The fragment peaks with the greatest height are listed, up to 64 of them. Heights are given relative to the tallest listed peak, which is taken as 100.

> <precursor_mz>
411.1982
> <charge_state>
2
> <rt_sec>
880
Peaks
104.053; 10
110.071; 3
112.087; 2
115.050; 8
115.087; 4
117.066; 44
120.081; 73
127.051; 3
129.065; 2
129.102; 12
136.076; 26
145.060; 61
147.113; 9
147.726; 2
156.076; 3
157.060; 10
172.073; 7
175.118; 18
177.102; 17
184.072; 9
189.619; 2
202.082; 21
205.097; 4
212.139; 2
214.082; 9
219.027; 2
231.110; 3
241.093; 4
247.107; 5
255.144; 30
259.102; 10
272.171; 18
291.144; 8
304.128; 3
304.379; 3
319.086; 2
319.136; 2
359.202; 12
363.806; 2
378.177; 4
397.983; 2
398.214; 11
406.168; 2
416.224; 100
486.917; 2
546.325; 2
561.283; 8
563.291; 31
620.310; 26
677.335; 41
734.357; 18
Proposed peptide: SGGGFGSPR, 99%
Modifications: none; Elemental formula: C34H52N12O12; Precursor mass error: -1.1 ppm; Matched intensity: 81%; Backbone bonds with an ion: 8 of 8; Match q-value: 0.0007; Observed mass: 820.382 Da; Order not shown by the fragments: none
Interpreted peaks: 112.09 = Imm-R-17, 115.05 = internal GG, 117.07 = a2, 120.08 = Imm-F, 127.05 = b2-18, 145.06 = b2, 172.07 = internal GGG, 175.12 = y1, 177.10 = internal GF-28, 184.07 = b3-18, 202.08 = b3, 205.10 = internal GF, 231.11 = a4, 241.09 = b4-18, 255.14 = y2-17, 259.10 = b4, 272.17 = y2, 359.20 = y3, 378.18 = a5, 398.21 = y4-18, 406.17 = b5, 416.22 = y4, 563.29 = y5, 620.31 = y6, 677.34 = y7, 734.36 = y8

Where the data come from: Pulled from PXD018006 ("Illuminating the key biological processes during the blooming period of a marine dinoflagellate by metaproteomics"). The origin of the sample is Prorocentrum donghaiense. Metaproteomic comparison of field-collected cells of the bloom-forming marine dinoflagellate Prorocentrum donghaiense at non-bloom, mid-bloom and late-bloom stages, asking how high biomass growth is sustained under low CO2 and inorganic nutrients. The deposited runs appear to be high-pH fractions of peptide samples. Enzyme: trypsin. Spectra were acquired by HCD fragmentation; the instrument was Q Exactive HF.